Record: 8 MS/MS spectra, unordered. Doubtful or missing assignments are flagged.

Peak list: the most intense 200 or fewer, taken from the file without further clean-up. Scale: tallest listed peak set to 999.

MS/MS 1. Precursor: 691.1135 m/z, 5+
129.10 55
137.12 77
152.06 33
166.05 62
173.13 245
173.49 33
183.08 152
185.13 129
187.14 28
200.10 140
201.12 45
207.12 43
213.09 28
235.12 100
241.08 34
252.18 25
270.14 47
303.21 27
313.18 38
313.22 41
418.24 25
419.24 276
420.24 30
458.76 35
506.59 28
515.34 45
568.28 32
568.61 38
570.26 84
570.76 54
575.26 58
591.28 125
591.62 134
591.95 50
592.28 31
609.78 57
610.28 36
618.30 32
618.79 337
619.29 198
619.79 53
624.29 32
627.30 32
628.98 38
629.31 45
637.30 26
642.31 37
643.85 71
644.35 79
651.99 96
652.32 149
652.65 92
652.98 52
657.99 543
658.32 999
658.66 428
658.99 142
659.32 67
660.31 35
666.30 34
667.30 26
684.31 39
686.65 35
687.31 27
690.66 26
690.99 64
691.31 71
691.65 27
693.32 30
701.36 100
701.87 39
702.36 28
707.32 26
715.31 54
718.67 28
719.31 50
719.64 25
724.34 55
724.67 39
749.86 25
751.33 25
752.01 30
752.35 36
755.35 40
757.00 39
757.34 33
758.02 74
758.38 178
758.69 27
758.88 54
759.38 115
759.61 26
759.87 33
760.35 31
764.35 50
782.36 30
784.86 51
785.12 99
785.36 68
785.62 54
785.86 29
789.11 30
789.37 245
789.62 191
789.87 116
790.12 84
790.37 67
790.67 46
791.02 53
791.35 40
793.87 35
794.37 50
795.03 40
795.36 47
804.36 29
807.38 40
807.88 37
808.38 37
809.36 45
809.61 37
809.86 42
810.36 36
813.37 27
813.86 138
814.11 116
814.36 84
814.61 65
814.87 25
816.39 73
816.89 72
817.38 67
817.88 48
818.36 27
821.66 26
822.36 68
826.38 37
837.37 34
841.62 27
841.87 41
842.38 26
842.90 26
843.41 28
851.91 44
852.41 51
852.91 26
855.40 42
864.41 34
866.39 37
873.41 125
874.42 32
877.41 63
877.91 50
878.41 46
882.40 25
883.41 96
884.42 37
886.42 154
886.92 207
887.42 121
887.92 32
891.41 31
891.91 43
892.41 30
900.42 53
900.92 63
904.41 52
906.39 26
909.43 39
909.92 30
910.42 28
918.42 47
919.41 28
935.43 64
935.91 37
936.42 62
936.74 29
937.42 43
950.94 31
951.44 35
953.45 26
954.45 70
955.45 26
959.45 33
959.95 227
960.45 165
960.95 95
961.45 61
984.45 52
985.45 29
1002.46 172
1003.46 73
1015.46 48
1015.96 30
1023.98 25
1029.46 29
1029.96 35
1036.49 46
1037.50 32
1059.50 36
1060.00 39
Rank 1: AQTTR[Label:13C(6)15N(4)]EEGAQTLEEDR[Label:13C(6)15N(4)]AQT[Phospho]PHEDGGPQPHR[Label:13C(6)15N(4)] [90%]; AQTTR[Label:13C(6)15N(4)]EEGAQT[Phospho]LEEDR[Label:13C(6)15N(4)]AQTPHEDGGPQPHR[Label:13C(6)15N(4)] [5%]
The fragments leave the site open.
Intensity explained: 28% | Cleavages seen: 18 of 29 | Organism: Homo sapiens | Order taken from the database: A1-Q2, T3-E7, E13-D15, A17-T19, P26-Q27, P28-H29
Peaks accounted for for the leading candidate: b2-NH3 = 183.08 | y1 = 185.13 | b2 = 200.10 | y3 = 419.24 | y3 isotope = 420.24 | y10(2+) = 570.26 | y10(2+) isotope = 570.76 | y11-H2O(2+) = 609.78 | y11-H2O(2+) isotope = 610.28 | y11(2+) = 618.79 | y11(2+) isotope = 619.29 | y11(2+) 2nd isotope = 619.79 | y5 = 644.35 | y12-H3PO4(2+) = 660.31 | y6 = 701.36 | y6 isotope = 702.36 | y18(3+) = 719.31 | y18(3+) isotope = 719.64 | y13-H3PO4(2+) = 724.34 | y19(3+) = 757.00 | y19(3+) isotope = 757.34 | y7 = 758.38 | y7 isotope = 759.38 | y20(3+) = 790.67 | y20(3+) isotope = 791.02 | y20(3+) 2nd isotope = 791.35 | b7-NH3 = 809.36 | b7-NH3 isotope = 810.36 | b7 = 826.38 | y15-H3PO4(2+) = 842.90 | y15-H3PO4(2+) isotope = 843.41 | y8-H2O = 855.40 | b8-NH3 = 866.39 | y8 = 873.41 | y8 isotope = 874.42 | b8 = 883.41 | b8 isotope = 884.42 | y15(2+) = 891.91 | y15(2+) isotope = 892.41 | y16-H3PO4(2+) = 900.42 | y16-H3PO4(2+) isotope = 900.92 | b16-H2O(2+) = 909.43 | b16-H2O(2+) isotope = 909.92 | b16-H2O(2+) 2nd isotope = 910.42 | b16(2+) = 918.42 | b25(3+) = 936.74 | b9 = 954.45 | b9 isotope = 955.45 | y9-H2O = 984.45 | y9-H2O isotope = 985.45 | y9 = 1002.46 | y9 isotope = 1003.46 | y18-H3PO4(2+) = 1029.46 | y18-H3PO4(2+) isotope = 1029.96 | b19-H3PO4(2+) = 1059.50 | b19-H3PO4(2+) isotope = 1060.00

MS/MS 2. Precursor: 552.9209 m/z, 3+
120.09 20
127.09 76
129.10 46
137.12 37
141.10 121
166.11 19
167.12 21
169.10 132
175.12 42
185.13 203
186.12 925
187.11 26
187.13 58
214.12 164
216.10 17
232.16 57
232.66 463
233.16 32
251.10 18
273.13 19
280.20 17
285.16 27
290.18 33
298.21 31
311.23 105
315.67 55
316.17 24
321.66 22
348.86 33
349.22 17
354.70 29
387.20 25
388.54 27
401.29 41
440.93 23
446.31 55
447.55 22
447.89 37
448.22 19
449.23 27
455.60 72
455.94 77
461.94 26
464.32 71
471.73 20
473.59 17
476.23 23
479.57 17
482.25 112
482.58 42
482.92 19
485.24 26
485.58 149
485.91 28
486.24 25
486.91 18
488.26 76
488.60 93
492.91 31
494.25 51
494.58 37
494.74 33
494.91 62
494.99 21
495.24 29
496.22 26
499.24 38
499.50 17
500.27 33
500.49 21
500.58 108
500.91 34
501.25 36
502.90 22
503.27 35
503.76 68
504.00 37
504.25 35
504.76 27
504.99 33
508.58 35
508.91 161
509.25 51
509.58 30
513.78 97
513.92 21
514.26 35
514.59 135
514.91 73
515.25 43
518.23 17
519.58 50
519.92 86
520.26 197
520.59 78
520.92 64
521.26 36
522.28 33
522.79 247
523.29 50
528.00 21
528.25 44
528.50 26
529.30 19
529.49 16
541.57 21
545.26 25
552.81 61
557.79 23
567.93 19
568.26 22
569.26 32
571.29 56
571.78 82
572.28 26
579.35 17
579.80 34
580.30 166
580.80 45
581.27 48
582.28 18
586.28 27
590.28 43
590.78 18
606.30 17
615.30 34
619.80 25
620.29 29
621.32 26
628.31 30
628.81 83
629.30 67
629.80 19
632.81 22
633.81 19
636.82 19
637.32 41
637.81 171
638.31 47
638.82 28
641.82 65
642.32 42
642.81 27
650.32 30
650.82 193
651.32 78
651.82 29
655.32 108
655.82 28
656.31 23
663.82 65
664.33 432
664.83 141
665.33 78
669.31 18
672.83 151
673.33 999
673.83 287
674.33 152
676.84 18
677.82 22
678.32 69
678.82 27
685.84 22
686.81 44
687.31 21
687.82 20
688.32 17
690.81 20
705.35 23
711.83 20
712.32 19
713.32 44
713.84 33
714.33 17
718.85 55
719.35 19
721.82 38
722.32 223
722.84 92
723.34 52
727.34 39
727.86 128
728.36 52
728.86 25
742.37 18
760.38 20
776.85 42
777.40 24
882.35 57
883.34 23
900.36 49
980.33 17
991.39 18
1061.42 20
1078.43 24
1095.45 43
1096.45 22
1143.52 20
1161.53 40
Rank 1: NVADDTR[Label:13C(6)15N(4)]S[Phospho]EDLR[Label:13C(6)15N(4)]R[Label:13C(6)15N(4)] [75%]; NVADDT[Phospho]R[Label:13C(6)15N(4)]SEDLR[Label:13C(6)15N(4)]R[Label:13C(6)15N(4)] [25%]
The fragments leave the site open.
Organism: Homo sapiens
Peaks accounted for for the leading candidate: y1-H2O = 167.12 | y1 = 185.13 | a2 = 186.12 | a2 isotope = 187.13 | b2 = 214.12 | y3(2+) = 232.66 | y3(2+) isotope = 233.16 | int LR[Label:13C(6)15N(4)] = 280.20 | b3 = 285.16 | y4(2+) = 290.18 | y5(2+) = 354.70 | y3-H2O = 446.31 | y3 = 464.32 | y12(3+) = 514.91 | y12(3+) isotope = 515.25 | precursor-H3PO4(3+) = 520.26 | precursor-H3PO4(3+) isotope = 520.59 | precursor-H3PO4(3+) 2nd isotope = 520.92 | precursor-H3PO4(3+) 3rd isotope = 521.26 | y8-H3PO4(2+) = 522.79 | y8-H3PO4(2+) isotope = 523.29 | y8(2+) = 571.78 | y8(2+) isotope = 572.28 | y4 = 579.35 | y9-H3PO4(2+) = 580.30 | y9-H3PO4(2+) isotope = 580.80 | y10-H3PO4(2+) = 637.81 | y10-H3PO4(2+) isotope = 638.31 | y10-H3PO4(2+) 2nd isotope = 638.82 | y11-H3PO4(2+) = 673.33 | y11-H3PO4(2+) isotope = 673.83 | y11-H3PO4(2+) 2nd isotope = 674.33 | y10(2+) = 686.81 | y10(2+) isotope = 687.31 | y10(2+) 2nd isotope = 687.82 | y10(2+) 3rd isotope = 688.32 | y11-H2O(2+) = 713.32 | y11(2+) = 722.32 | b10-H3PO4 = 1095.45 | b10-H3PO4 isotope = 1096.45

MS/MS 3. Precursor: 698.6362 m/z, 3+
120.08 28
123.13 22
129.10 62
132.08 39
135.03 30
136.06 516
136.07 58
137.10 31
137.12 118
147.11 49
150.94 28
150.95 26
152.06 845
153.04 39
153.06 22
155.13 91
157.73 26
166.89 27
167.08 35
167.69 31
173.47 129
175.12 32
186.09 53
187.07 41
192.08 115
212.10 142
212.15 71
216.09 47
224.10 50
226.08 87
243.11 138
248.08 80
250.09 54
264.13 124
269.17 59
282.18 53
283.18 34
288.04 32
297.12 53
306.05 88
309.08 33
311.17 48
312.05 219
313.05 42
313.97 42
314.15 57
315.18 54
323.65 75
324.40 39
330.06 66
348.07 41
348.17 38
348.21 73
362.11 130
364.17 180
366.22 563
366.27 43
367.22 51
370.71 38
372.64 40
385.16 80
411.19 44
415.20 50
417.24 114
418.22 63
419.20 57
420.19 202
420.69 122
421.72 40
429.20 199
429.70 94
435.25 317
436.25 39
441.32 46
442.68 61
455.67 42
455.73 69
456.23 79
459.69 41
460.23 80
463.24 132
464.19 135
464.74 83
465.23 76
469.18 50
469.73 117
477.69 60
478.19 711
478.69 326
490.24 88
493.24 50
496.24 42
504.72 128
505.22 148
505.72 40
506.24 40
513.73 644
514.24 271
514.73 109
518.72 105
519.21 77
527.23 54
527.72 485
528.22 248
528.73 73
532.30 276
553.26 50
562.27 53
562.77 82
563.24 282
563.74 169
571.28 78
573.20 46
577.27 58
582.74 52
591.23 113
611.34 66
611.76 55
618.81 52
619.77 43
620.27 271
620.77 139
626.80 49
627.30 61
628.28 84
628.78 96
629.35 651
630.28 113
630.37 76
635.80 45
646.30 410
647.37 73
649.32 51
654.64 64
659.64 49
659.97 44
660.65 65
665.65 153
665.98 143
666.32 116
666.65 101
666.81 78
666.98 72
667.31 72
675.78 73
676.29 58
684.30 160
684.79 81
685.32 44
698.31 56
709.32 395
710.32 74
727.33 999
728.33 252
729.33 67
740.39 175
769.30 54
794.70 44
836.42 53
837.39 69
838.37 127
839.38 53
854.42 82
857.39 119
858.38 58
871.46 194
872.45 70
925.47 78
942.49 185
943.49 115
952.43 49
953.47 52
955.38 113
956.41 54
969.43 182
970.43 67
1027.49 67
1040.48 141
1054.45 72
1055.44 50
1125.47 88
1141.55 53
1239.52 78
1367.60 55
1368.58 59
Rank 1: ADHR[Label:13C(6)15N(4)]SS[Phospho]PNVANQPPS[Phospho]PGGK[Label:13C(6)15N(2)] [90%]; ADHR[Label:13C(6)15N(4)]S[Phospho]SPNVANQPPS[Phospho]PGGK[Label:13C(6)15N(2)] [5%]
The fragments leave the site open.
Intensity explained: 56% | Cleavages seen: 15 of 18 | Organism: Homo sapiens | Order taken from the database: A1-D2, H3-R4, P14-S15
Peaks accounted for for the leading candidate: y1-H2O = 137.12 | y1 = 155.13 | int AN = 186.09 | b2 = 187.07 | int PN = 212.10 | y2 = 212.15 | int NQ = 243.11 | y3 = 269.17 | int PNV = 311.17 | int ANQ = 314.15 | y7-H3PO4(2+) = 315.18 | b6-H3PO4(2+) = 323.65 | y4-H2O = 348.21 | int PPS[Phospho] = 362.11 | y7(2+) = 364.17 | y4 = 366.22 | y4 isotope = 367.22 | b6(2+) = 372.64 | y8-H2O(2+) = 419.20 | b8-H3PO4(2+) = 429.20 | b8-H3PO4(2+) isotope = 429.70 | y5-H3PO4 = 435.25 | y5-H3PO4 isotope = 436.25 | b8-H2O(2+) = 469.18 | b8(2+) = 478.19 | b8(2+) isotope = 478.69 | b4 = 490.24 | int DHR[Label:13C(6)15N(4)]S = 506.24 | b9-H2O(2+) = 518.72 | b9-H2O(2+) isotope = 519.21 | b9(2+) = 527.72 | b9(2+) isotope = 528.22 | b9(2+) 2nd isotope = 528.73 | y6-H3PO4 = 532.30 | b10(2+) = 563.24 | b10(2+) isotope = 563.74 | b11-H3PO4(2+) = 571.28 | int PPS[Phospho]PGG = 573.20 | b5 = 577.27 | b11-NH3(2+) = 611.76 | b11(2+) = 620.27 | b11(2+) isotope = 620.77 | y12(2+) = 627.30 | y7-H3PO4 = 629.35 | y6 = 630.28 | y7-H3PO4 isotope = 630.37 | b6-H3PO4 = 646.30 | y13-H2O(2+) = 666.81 | y13-H2O(2+) isotope = 667.31 | b12-NH3(2+) = 675.78 | b12-NH3(2+) isotope = 676.29 | b12(2+) = 684.30 | b12(2+) isotope = 684.79 | y7-H2O = 709.32 | y7-H2O isotope = 710.32 | y7 = 727.33 | y7 isotope = 728.33 | y7 2nd isotope = 729.33 | y8-H2O = 837.39 | y8-NH3 = 838.37 | y8-NH3 isotope = 839.38 | b8-H3PO4 = 857.39 | y9-H3PO4 = 871.46 | y9-H3PO4 isotope = 872.45 | y10-H3PO4 = 942.49 | y10-H3PO4 isotope = 943.49 | b8 = 955.38 | y9 = 969.43 | y9 isotope = 970.43 | b10-H3PO4 = 1027.49 | y10 = 1040.48 | b9 = 1054.45 | b9 isotope = 1055.44 | b10 = 1125.47 | b11-H3PO4 = 1141.55 | b11 = 1239.52 | b12 = 1367.60 | b12 isotope = 1368.58

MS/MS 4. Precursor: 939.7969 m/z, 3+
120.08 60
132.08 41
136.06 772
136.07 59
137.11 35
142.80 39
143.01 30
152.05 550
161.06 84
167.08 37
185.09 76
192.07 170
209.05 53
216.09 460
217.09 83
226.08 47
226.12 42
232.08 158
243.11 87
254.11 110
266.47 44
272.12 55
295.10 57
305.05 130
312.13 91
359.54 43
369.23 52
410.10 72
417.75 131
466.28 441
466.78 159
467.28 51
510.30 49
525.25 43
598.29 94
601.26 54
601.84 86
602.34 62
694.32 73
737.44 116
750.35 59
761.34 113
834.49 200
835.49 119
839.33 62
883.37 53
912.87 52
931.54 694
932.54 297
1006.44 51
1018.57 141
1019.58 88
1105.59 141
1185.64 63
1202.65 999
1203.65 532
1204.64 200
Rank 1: no peptide assigned

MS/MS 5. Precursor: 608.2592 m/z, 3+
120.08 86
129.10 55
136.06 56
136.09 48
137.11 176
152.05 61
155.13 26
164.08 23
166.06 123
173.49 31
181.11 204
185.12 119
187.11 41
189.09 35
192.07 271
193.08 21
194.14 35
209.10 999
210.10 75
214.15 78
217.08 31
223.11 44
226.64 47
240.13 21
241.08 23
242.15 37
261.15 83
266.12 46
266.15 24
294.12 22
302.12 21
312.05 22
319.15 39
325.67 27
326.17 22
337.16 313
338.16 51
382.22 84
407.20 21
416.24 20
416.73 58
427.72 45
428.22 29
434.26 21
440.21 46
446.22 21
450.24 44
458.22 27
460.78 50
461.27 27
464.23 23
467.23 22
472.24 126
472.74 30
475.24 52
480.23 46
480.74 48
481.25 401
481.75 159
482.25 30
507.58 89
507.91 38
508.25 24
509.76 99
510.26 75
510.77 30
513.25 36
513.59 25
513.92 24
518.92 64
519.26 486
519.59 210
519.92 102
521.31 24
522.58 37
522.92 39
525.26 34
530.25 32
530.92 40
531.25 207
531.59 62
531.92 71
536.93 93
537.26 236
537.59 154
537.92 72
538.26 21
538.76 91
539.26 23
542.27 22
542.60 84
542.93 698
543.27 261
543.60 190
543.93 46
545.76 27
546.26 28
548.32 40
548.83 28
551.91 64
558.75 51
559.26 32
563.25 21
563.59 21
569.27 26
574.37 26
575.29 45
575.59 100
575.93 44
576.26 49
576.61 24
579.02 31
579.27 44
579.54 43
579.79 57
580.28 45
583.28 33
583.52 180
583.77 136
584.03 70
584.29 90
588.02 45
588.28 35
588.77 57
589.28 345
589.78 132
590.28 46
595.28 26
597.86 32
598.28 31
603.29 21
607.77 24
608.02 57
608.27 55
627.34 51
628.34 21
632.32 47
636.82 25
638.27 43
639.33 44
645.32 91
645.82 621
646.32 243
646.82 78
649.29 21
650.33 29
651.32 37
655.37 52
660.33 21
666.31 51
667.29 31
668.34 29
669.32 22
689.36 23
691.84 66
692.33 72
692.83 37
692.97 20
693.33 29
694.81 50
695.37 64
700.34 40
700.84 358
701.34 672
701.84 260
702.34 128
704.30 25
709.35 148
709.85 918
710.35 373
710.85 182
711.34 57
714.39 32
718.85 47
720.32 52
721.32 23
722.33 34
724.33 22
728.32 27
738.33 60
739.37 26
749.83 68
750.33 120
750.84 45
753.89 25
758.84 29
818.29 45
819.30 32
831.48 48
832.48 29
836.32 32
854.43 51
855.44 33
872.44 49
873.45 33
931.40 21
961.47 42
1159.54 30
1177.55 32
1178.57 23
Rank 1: AHQITDES[Phospho]LES[Phospho]TR[Label:13C(6)15N(4)]R[Label:13C(6)15N(4)] [85%]; AHQITDES[Phospho]LEST[Phospho]R[Label:13C(6)15N(4)]R[Label:13C(6)15N(4)] [10%]
The fragments leave the site open.
Intensity explained: 15% | Cleavages seen: 6 of 13 | Organism: Homo sapiens | Order taken from the database: A1-H2, T5-D6, E7-S11, T12-R13
Peaks accounted for for the leading candidate: a2 = 181.11 | y1 = 185.12 | b2 = 209.10 | b2 isotope = 210.10 | y3(2+) = 226.64 | y4-H3PO4(2+) = 261.15 | b3-H2O = 319.15 | y5-H3PO4(2+) = 325.67 | y5-H3PO4(2+) isotope = 326.17 | b3 = 337.16 | b3 isotope = 338.16 | y6-H3PO4(2+) = 382.22 | b4 = 450.24 | y4-H3PO4 = 521.31 | precursor-H3PO4(3+) = 575.59 | precursor-H3PO4(3+) isotope = 575.93 | precursor-H3PO4(3+) 2nd isotope = 576.26 | y10-H3PO4(2+) = 638.27 | b6-NH3 = 649.29 | b6 = 666.31 | y11-H3PO4(2+) = 694.81 | y12-H3PO4(2+) = 758.84

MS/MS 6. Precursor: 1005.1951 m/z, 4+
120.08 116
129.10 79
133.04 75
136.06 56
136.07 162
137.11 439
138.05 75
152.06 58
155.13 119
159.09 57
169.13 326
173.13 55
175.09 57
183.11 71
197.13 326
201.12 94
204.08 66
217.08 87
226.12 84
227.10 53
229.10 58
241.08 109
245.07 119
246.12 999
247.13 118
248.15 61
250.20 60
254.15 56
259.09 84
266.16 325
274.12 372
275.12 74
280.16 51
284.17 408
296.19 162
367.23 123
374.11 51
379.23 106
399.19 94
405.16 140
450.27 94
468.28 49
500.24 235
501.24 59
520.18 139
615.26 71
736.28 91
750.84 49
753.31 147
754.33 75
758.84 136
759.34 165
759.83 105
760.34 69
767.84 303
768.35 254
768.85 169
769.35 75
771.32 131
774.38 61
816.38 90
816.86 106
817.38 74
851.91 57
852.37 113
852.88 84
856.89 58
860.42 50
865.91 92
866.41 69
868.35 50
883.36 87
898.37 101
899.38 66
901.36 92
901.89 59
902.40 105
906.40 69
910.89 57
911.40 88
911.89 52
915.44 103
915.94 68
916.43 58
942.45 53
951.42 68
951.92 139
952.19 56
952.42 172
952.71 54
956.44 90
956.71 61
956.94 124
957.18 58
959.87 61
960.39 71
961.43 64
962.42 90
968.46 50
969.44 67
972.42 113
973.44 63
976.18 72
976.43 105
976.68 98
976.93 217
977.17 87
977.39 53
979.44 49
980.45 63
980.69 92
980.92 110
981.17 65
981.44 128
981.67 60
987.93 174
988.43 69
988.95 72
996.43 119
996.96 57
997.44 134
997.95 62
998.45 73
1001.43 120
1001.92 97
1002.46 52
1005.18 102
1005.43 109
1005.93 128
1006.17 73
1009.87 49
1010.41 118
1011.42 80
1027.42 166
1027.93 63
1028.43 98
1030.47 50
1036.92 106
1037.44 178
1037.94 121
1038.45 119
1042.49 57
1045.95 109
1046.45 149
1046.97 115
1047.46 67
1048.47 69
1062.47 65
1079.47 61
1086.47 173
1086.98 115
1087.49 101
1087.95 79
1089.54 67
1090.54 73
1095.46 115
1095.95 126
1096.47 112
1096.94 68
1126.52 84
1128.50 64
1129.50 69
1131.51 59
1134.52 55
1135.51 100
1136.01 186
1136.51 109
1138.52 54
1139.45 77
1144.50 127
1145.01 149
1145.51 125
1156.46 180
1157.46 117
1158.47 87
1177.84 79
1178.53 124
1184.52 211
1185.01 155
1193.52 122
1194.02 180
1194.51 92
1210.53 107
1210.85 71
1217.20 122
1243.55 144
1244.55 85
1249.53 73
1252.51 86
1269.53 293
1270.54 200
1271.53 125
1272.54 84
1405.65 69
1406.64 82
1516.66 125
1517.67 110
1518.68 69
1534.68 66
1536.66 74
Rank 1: C[Carbamidomethyl]LMDQLHEELK[Label:13C(6)15N(2)]EPVVATVALTEAR[Label:13C(6)15N(4)]DS[Phospho]DS[Phospho]SDTDEK[Label:13C(6)15N(2)] [25%]; C[Carbamidomethyl]LMDQLHEELK[Label:13C(6)15N(2)]EPVVATVALTEAR[Label:13C(6)15N(4)]DS[Phospho]DSS[Phospho]DTDEK[Label:13C(6)15N(2)] [25%]; C[Carbamidomethyl]LMDQLHEELK[Label:13C(6)15N(2)]EPVVAT[Phospho]VALTEAR[Label:13C(6)15N(4)]DSDS[Phospho]SDTDEK[Label:13C(6)15N(2)] [10%]; C[Carbamidomethyl]LMDQLHEELK[Label:13C(6)15N(2)]EPVVAT[Phospho]VALTEAR[Label:13C(6)15N(4)]DSDSS[Phospho]DTDEK[Label:13C(6)15N(2)] [10%]
The fragments leave the site open.
Peaks accounted for for the leading candidate: a1 = 133.04 | y1-H2O = 137.11 | y1 = 155.13 | int PV-CO = 169.13 | int TV-CO = 173.13 | int TV-H2O = 183.11 | int PV = 197.13 | int TV = 201.12 | int DT = 217.08 | int EP = 227.10 | int EE-H2O = 241.08 | int DE = 245.07 | a2 = 246.12 | a2 isotope = 247.13 | int LK[Label:13C(6)15N(2)] = 250.20 | int EE = 259.09 | y2-H2O = 266.16 | b2 = 274.12 | b2 isotope = 275.12 | y2 = 284.17 | int PVV = 296.19 | int PVVA = 367.23 | int ELK[Label:13C(6)15N(2)] = 379.23 | y3 = 399.19 | b3 = 405.16 | int PVVAT = 468.28 | y4 = 500.24 | y4 isotope = 501.24 | b4 = 520.18 | y5 = 615.26 | b12-H2O(2+) = 758.84 | b12-NH3(2+) = 759.34 | b12-NH3(2+) isotope = 759.83 | b12-NH3(2+) 2nd isotope = 760.34 | b12(2+) = 767.84 | b12(2+) isotope = 768.35 | b12(2+) 2nd isotope = 768.85 | b12(2+) 3rd isotope = 769.35 | y7-H3PO4 = 771.32 | b13(2+) = 816.38 | b14-H2O(2+) = 856.89 | b14(2+) = 865.91 | b14(2+) isotope = 866.41 | b7 = 898.37 | b7 isotope = 899.38 | b15(2+) = 915.44 | b15(2+) isotope = 915.94 | b15(2+) 2nd isotope = 916.43 | b16-NH3(2+) = 942.45 | precursor-H3PO4(4+) = 980.69 | precursor-H3PO4(4+) isotope = 980.92 | precursor-H3PO4(4+) 2nd isotope = 981.17 | precursor-H3PO4(4+) 3rd isotope = 981.44 | precursor(4+) = 1005.18 | precursor(4+) isotope = 1005.43 | b8-NH3 = 1010.41 | b8-NH3 isotope = 1011.42 | b8 = 1027.42 | b8 isotope = 1028.43 | b18-NH3(2+) = 1042.49 | y28(3+) = 1086.47 | y20-H3PO4(2+) = 1095.46 | y20-H3PO4(2+) isotope = 1095.95 | b9 = 1156.46 | b9 isotope = 1157.46 | b9 2nd isotope = 1158.47 | y22-H3PO4(2+) = 1193.52 | y22-H3PO4(2+) isotope = 1194.02 | y22-H3PO4(2+) 2nd isotope = 1194.51 | b10-NH3 = 1252.51 | b10 = 1269.53 | b10 isotope = 1270.54 | b10 2nd isotope = 1271.53 | b10 3rd isotope = 1272.54 | b11 = 1405.65 | b11 isotope = 1406.64 | b12-H2O = 1516.66 | b12-H2O isotope = 1517.67 | b12-H2O 2nd isotope = 1518.68 | b12 = 1534.68

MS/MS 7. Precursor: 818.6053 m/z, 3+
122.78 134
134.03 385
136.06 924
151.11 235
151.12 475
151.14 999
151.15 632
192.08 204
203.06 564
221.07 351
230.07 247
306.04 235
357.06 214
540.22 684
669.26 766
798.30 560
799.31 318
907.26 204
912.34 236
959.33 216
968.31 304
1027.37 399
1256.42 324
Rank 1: unknown

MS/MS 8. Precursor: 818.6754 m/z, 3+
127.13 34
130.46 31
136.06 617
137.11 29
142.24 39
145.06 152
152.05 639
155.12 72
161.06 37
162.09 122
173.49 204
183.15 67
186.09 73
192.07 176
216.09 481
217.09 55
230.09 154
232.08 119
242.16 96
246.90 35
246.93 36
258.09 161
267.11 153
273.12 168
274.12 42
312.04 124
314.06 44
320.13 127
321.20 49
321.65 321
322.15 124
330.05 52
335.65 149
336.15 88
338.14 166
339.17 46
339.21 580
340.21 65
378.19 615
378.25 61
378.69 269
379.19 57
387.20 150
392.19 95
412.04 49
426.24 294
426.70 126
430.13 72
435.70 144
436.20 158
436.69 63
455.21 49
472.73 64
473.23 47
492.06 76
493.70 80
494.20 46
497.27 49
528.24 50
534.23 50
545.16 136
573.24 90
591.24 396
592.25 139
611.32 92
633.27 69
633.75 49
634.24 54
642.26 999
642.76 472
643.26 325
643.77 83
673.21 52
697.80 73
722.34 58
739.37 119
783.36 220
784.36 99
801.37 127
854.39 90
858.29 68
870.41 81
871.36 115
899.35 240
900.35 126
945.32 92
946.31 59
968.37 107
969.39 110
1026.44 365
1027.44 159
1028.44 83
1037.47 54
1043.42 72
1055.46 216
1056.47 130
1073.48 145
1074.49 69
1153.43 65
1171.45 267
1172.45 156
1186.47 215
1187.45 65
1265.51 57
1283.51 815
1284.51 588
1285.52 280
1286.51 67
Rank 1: HEAPSS[Phospho]PISGQPC[Carbamidomethyl]GDDQNASPSK[Label:13C(6)15N(2)] [75%]; HEAPS[Phospho]SPISGQPC[Carbamidomethyl]GDDQNASPSK[Label:13C(6)15N(2)] [25%]
The fragments leave the site open.
Organism: Homo sapiens
Peaks accounted for for the leading candidate: y1-H2O = 137.11 | int SG = 145.06 | y1 = 155.12 | int GQ = 186.09 | int PC[Carbamidomethyl]-CO = 230.09 | y2 = 242.16 | int PC[Carbamidomethyl] = 258.09 | b2 = 267.11 | int SGQ = 273.12 | int SGQ isotope = 274.12 | b3-H2O = 320.13 | y3-H2O = 321.20 | b3 = 338.14 | y3 = 339.21 | y3 isotope = 340.21 | y4 = 426.24 | int PC[Carbamidomethyl]GD = 430.13 | b9(2+) = 493.70 | b9(2+) isotope = 494.20 | y5 = 497.27 | int PC[Carbamidomethyl]GDD = 545.16 | b6-H3PO4 = 591.24 | b6-H3PO4 isotope = 592.25 | y6 = 611.32 | y12-H2O(2+) = 633.27 | y12-NH3(2+) = 633.75 | y12-NH3(2+) isotope = 634.24 | y12(2+) = 642.26 | y12(2+) isotope = 642.76 | y12(2+) 2nd isotope = 643.26 | y12(2+) 3rd isotope = 643.77 | int PC[Carbamidomethyl]GDDQ = 673.21 | y7-NH3 = 722.34 | y7 = 739.37 | b8-H3PO4 = 801.37 | y8 = 854.39 | b16(2+) = 858.29 | a8 = 871.36 | b8 = 899.35 | b8 isotope = 900.35 | b9-H2O = 968.37 | y10 = 1026.44 | y10 isotope = 1027.44 | y10 2nd isotope = 1028.44 | b10 = 1043.42 | b11-H3PO4 = 1073.48 | b11-H3PO4 isotope = 1074.49 | b11-H2O = 1153.43 | b11 = 1171.45 | b11 isotope = 1172.45 | y11 = 1186.47 | y12-H2O = 1265.51 | y12 = 1283.51 | y12 isotope = 1284.51 | y12 2nd isotope = 1285.52 | y12 3rd isotope = 1286.51

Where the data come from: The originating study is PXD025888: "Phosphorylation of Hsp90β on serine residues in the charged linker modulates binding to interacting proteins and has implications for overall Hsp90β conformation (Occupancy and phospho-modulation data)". The origin of the sample is Homo sapiens. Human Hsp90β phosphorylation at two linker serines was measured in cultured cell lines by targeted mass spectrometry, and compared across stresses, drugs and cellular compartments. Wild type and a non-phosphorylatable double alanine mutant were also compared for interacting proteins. Data were collected on Orbitrap Fusion.